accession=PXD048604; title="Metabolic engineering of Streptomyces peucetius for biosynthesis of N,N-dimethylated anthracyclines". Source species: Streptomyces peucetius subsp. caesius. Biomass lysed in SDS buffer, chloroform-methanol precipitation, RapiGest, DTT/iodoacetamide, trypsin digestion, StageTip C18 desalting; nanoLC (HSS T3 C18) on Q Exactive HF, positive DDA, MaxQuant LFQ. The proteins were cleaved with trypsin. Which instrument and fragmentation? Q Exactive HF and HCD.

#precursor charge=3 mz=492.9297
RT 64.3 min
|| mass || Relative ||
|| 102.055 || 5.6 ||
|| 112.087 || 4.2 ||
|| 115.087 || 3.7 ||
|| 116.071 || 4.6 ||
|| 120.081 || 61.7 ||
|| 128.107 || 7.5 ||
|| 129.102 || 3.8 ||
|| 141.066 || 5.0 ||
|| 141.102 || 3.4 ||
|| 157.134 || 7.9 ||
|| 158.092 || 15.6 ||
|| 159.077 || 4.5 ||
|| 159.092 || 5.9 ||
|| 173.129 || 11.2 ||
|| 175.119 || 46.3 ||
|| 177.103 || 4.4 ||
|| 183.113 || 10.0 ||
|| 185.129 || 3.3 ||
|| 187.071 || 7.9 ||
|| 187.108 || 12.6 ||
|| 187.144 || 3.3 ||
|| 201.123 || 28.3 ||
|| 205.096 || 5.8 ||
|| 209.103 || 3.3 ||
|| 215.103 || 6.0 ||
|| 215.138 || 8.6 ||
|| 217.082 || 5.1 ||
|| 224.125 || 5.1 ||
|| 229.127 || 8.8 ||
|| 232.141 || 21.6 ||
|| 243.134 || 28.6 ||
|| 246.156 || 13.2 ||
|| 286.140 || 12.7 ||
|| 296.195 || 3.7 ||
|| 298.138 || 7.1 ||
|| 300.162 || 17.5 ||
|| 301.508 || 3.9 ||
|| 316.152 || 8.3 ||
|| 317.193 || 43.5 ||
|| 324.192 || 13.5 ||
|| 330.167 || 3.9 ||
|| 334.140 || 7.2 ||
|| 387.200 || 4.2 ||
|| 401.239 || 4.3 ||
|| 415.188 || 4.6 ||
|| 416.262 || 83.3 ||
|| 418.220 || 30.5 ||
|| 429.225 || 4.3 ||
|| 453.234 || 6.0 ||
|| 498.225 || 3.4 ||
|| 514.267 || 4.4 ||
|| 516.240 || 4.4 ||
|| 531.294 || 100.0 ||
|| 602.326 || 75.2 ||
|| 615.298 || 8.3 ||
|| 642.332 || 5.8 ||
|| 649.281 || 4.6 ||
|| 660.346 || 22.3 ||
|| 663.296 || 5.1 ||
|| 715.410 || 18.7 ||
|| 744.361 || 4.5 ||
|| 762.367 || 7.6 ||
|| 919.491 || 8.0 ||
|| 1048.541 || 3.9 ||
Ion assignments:
mz,ion
102.06,imm. E
112.09,imm. R-NH3
120.08,imm. F
157.13,int(LA-CO)
158.09,y1-NH3
159.08,int(EG-CO)
173.13,a2
175.12,y1
177.10,int(GF-CO)
183.11,b2-H2O
185.13,int(LA)
187.07,int(EG)
187.11,int(DV-CO)
201.12,b2
205.10,int(GF)
215.10,int(DV)
215.14,int(IE-CO)
217.08,int(TD)
229.13,y2-NH3
243.13,int(IE)
246.16,y2
286.14,int(ADV)
298.14,b3-H2O
316.15,b3
317.19,y3
330.17,int(TDI)
334.14,int(EGF)
416.26,y4
514.27,y5-NH3
531.29,y5
602.33,y6
615.30,b6
715.41,y7
744.36,b7-H2O
762.37,b7
919.49,y9
1048.54,y10
Peptide call: VTDIEGFLADVAAR 0.99
PTMs: none | Theoretical neutral mass: 1475.7620 Da | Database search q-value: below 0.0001 | Order taken from the database: V1-T2